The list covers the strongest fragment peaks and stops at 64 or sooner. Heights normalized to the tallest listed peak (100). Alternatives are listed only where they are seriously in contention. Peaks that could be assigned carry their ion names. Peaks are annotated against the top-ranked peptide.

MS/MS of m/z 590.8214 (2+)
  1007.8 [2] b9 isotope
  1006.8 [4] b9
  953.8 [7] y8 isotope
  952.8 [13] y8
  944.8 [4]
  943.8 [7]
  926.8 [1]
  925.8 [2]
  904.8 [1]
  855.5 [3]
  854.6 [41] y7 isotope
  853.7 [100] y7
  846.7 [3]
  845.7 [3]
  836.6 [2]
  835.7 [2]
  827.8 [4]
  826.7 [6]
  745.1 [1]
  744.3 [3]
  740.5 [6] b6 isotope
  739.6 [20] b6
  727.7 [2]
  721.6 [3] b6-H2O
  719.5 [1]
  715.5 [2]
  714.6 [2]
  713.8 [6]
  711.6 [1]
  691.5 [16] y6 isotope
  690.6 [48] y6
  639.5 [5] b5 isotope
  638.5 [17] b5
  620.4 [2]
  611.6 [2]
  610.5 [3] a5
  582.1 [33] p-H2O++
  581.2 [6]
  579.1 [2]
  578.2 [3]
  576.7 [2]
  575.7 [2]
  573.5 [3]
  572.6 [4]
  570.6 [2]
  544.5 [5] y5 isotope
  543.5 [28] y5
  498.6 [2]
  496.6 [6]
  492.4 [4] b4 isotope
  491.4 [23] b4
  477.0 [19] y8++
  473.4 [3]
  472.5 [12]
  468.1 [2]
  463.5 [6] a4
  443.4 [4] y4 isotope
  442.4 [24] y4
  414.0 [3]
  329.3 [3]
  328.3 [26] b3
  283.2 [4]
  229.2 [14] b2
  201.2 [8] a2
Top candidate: DLVYFTPGIR
Posterior probability: 0.99
Alternative assignments: none found
PTMs: none | Mass error: -0.5 ppm | Bonds covered: 6 of 9 | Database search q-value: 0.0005 | Protein match: soluble epoxide hydrolase (SELMODRAFT_111571, D8S8R8) | Organism: Selaginella moellendorffii | Residues the ladder does not order: D1-L2, P7-I9

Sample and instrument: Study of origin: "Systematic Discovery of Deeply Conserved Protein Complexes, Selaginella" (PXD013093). Sampled organism(s): Selaginella moellendorffii. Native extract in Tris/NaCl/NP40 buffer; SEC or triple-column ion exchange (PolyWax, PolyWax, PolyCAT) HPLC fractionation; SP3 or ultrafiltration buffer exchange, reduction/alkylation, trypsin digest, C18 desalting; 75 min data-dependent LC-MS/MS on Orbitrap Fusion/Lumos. Sample details: run type: fraction series; material: green tissue; extract: native protein extract, size exclusion chromatography; fraction: SEC fraction 23. The protease here was trypsin. The measurements were made on Orbitrap Fusion Lumos. MS2 resolution: low (0.5 m/z tolerance).